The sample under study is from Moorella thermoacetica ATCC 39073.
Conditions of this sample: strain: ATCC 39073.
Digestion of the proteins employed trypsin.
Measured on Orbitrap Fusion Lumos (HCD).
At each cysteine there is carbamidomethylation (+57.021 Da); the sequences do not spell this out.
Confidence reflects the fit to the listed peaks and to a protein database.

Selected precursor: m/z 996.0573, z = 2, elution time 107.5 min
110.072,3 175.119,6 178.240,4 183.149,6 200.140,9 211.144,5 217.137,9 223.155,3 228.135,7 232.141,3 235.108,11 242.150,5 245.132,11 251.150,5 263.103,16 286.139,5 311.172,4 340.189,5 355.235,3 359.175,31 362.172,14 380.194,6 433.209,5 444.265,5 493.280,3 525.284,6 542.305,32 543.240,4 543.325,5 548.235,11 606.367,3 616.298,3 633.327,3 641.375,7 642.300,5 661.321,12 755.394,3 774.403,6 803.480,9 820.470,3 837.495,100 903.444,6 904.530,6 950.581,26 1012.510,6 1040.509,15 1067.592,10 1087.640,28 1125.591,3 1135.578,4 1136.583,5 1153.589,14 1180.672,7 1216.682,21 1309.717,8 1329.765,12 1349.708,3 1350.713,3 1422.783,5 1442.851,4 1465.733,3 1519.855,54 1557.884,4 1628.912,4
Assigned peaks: 175.119: y1+, 803.480: y7+, 904.530: y8+, 1067.592: y9+, 1180.672: y10+, 1309.717: y11+, 1519.855: y13+, 245.132: b2+, 359.175: b3+, 217.137: a2+, 340.189: internal PIE, 362.172: internal YTP
ID: MLNIPIELYTPIFAISR, near certain
Precursor mass error: +2.0 ppm; Matched intensity: 26%; Bond coverage: 9 of 16